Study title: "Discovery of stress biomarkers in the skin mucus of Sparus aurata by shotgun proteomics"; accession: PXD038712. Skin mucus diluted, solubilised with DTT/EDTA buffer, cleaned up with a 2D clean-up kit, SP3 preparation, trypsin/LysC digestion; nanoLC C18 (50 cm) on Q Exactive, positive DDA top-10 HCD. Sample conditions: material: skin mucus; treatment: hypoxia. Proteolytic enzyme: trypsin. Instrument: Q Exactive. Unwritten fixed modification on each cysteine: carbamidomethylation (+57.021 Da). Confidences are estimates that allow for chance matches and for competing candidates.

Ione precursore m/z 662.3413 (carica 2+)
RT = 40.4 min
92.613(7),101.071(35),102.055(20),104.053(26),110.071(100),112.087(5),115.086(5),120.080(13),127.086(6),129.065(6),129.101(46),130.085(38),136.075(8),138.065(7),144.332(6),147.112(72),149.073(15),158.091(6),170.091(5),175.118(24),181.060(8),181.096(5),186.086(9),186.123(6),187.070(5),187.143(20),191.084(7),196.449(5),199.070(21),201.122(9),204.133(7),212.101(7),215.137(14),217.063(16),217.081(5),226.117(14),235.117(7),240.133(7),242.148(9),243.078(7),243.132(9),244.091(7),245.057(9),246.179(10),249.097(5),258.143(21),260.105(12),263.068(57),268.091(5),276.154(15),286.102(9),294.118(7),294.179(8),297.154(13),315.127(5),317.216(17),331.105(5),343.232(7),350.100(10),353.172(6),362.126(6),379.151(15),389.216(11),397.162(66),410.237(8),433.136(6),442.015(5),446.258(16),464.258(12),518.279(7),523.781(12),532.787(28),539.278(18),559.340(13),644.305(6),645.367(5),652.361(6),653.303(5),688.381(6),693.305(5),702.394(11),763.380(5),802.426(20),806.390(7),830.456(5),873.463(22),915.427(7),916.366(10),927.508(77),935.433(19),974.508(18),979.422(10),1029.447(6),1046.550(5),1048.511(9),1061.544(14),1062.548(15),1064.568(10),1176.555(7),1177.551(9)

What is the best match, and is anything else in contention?
MQHPQALEIEK
Chance of being right: 0.99

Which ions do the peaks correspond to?
101.071 [Imm-Q]; 102.055 [Imm-E]; 104.053 [Imm-M]; 110.071 [Imm-H]; 129.101 [y1-H2O]; 130.085 [y1-NH3]; 147.112 [y1]; 215.137 [int LE-CO]; 226.117 [int PQ]; 235.117 [int HP]; 243.078 [b2-NH3]; 243.132 [int LE]; 258.143 [y2-H2O]; 260.105 [b2]; 276.154 [y2]; 297.154 [int PQA]; 379.151 [b3-H2O]; 397.162 [b3]; 410.237 [int PQAL]; 464.258 [y8++]; 518.279 [y4]; 523.781 [y9-H2O++]; 532.787 [y9++]; 539.278 [int PQALE]; 652.361 [int PQALEI]; 693.305 [b6]; 702.394 [y6]; 806.390 [b7]; 830.456 [y7]; 927.508 [y8]; 935.433 [b8]; 1046.550 [y9-H2O]; 1048.511 [b9]; 1064.568 [y9]; 1177.551 [b10]
Probable co-eluting peptide: M[Oxidation]DSTANEIEAVK (2+), giving 246.179 [y2]; 263.068 [b2]; 317.216 [y3]; 350.100 [b3]; 446.258 [y4]; 559.340 [y5]; 688.381 [y6]; 802.426 [y7]; 873.463 [y8]; 974.508 [y9]; 1061.544 [y10]